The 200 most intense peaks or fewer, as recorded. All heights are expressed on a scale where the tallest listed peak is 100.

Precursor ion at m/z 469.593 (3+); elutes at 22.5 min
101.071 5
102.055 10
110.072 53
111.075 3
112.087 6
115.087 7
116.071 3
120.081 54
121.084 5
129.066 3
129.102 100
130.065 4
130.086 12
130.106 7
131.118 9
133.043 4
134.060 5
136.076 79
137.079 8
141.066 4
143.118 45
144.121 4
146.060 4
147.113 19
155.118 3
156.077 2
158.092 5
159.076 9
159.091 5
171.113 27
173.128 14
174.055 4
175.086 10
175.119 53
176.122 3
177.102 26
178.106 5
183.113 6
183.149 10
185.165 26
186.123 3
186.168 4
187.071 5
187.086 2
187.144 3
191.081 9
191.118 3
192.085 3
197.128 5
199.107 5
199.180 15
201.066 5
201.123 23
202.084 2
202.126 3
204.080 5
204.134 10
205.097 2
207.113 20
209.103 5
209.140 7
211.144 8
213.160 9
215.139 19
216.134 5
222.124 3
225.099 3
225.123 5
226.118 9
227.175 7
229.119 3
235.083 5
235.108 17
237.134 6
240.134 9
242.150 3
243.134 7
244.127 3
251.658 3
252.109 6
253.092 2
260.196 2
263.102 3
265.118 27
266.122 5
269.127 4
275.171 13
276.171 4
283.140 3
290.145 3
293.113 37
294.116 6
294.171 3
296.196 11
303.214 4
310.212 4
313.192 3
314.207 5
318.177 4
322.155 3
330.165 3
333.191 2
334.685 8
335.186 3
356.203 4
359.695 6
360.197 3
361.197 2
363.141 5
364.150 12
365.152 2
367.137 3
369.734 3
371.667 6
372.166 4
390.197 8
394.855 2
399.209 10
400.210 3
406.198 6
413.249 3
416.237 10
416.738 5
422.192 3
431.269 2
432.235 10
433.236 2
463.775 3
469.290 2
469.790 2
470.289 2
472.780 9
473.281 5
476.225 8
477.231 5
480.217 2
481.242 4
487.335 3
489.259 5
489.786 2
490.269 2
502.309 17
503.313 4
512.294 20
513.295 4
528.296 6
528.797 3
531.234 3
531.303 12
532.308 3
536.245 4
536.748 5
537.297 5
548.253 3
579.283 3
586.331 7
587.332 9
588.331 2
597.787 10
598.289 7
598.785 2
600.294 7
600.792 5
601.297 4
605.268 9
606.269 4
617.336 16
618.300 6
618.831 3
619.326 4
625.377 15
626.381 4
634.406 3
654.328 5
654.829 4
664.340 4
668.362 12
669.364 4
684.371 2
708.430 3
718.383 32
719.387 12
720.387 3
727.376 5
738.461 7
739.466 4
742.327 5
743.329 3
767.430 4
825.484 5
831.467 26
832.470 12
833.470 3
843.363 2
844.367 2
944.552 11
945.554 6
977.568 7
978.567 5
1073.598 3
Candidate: VAYEILTDAQKR - secure
Mods: none
Calculated mass: 1405.7565 Da
Share of listed intensity explained: 29%
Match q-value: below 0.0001
Protein match: Chaperone protein DnaJ (dnaJ, B6EKA0)
Protein positions: 52-63
Taxon: Aliivibrio salmonicida
Peak identities:
mz,ion
101.071,immonium Q
102.055,immonium E
112.087,immonium R-NH3
136.076,immonium Y
137.079,immonium Y iso1
143.118,a2
144.121,a2 iso1
158.092,y1-NH3
171.113,b2
175.119,y1
176.122,y1 iso1
251.658,y4^2+
303.214,y2
330.165,int(LTD)
359.695,y6^2+
360.197,y6^2+ iso1
364.150,int(AYE)
365.152,int(AYE) iso1
406.198,int(YEI)
416.237,y7^2+
416.738,y7^2+ iso1
431.269,y3
463.775,y8-H2O^2+
472.780,y8^2+
473.281,y8^2+ iso1
477.231,int(AYEI)
502.309,y4
503.313,y4 iso1
528.296,y9-H2O^2+
528.797,y9-H2O^2+ iso1
537.297,y9^2+
617.336,y5
618.831,y10^2+
718.383,y6
719.387,y6 iso1
720.387,y6 iso2
831.467,y7
832.470,y7 iso1
833.470,y7 iso2
944.552,y8
945.554,y8 iso1
1073.598,y9
Another precursor seems to contribute: GFKDLTHEWDR, charge 3, m/z 468.56; its peaks: b2 205.097, y2 290.145, b3 333.191, y3 476.225, y4 605.268, y5 742.327

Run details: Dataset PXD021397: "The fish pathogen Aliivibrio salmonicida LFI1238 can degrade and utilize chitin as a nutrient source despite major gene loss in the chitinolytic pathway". Organism of origin: Aliivibrio salmonicida LFI1238. Sample conditions: strain: LFI1238; medium: minimal medium with 1% beta-chitin as sole carbon source; time: mid-exponential phase. Digest: trypsin. The peptide ions were fragmented by HCD; the mass spectrometer was Q Exactive.